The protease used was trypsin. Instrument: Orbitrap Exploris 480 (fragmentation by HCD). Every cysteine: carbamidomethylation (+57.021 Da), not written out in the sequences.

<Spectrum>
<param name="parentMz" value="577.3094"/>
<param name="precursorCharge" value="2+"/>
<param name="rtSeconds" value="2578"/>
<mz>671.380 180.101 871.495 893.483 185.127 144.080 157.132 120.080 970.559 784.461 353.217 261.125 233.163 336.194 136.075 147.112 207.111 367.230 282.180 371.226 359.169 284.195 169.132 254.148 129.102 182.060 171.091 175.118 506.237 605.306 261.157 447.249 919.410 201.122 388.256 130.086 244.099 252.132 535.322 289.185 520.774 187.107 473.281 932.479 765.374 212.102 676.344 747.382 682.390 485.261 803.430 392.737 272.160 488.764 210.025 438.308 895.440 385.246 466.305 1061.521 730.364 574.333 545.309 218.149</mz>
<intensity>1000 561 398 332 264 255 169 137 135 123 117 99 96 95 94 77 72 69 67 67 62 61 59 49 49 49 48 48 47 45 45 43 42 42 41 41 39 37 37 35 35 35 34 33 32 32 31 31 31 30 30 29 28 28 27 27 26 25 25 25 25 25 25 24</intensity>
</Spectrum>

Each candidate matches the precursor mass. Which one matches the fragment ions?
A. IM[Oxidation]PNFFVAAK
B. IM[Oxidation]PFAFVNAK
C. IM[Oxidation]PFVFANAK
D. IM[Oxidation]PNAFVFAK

It's A: IM[Oxidation]PNFFVAAK.

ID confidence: 0.99
Explained peaks: 147.112 is y1 +K, 218.149 is y2 +A, 289.185 is y3 +A, 388.256 is y4 +V, 535.322 is y5 +F, 682.390 is y6 +F, 893.483 is y8 +PN, 447.249 is y8++, 261.125 is b2 +IM[Oxidation], 129.102 is y1-H2O, 130.086 is y1-NH3, 201.122 is y2-NH3, 272.160 is y3-NH3, 371.226 is y4-NH3, 545.309 is precursor-CH4SO++, 120.080 is immonium F